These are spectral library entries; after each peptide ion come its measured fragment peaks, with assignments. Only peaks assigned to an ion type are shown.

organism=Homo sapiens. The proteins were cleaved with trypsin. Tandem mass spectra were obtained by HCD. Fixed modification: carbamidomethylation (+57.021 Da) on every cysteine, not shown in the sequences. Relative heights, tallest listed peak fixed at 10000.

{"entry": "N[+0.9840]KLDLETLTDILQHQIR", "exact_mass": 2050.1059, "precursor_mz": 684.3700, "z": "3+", "ions": [
  {"moz": 102.055, "RelativeIntensity": 2094, "label": "immonium E"},
  {"moz": 110.072, "RelativeIntensity": 1878, "label": "immonium H"},
  {"moz": 175.120, "RelativeIntensity": 2486, "label": "y1"},
  {"moz": 215.140, "RelativeIntensity": 2625, "label": "internal TL"},
  {"moz": 226.120, "RelativeIntensity": 10000, "label": "b2-H2O"},
  {"moz": 244.130, "RelativeIntensity": 9379, "label": "b2"},
  {"moz": 357.216, "RelativeIntensity": 2094, "label": "b3"},
  {"moz": 416.262, "RelativeIntensity": 8717, "label": "y3"},
  {"moz": 431.214, "RelativeIntensity": 2494, "label": "internal TLTD"},
  {"moz": 553.320, "RelativeIntensity": 8394, "label": "y4"},
  {"moz": 681.382, "RelativeIntensity": 8019, "label": "y5"},
  {"moz": 794.458, "RelativeIntensity": 7490, "label": "y6"},
  {"moz": 1022.567, "RelativeIntensity": 3313, "label": "y8"},
  {"moz": 1123.618, "RelativeIntensity": 3479, "label": "y9"}
]}
Match confidence: probable